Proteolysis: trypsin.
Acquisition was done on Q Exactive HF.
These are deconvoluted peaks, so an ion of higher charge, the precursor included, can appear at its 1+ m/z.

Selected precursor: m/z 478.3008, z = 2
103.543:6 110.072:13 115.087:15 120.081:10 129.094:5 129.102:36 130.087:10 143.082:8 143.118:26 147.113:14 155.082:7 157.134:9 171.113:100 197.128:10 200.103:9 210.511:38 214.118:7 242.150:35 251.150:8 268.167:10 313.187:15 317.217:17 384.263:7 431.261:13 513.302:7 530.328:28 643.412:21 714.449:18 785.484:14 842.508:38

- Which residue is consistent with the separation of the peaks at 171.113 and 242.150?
  Measured gap 71.037 versus residue mass 71.037: a match to alanine (A).

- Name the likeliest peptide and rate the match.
  (+57.02)-LAALINVGK, probability 90%

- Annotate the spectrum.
  y1 = 147.113, y5 = 530.328, y6 = 643.412, y7 = 714.449, y8 = 785.484, b1 = 171.113, b2 = 242.150, b3 = 313.187, y1-H2O = 129.102, y1-NH3 = 130.087, y5-NH3 = 513.302, a1 = 143.118, int(AA-CO) = 115.087, int(AA) = 143.082, int(NV) = 214.118

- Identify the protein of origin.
  Nitrite reductase (nirS, A0A1K0IM50), residues 368 to 376.

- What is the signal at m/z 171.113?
  m/z 171.113 is assigned as b1, that is, the first residue (L), charge 1+.

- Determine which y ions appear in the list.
  y1, y5, y6, y7 and y8.

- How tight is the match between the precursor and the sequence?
  That is an error of +0.9 ppm, since the calculated m/z is 478.3004.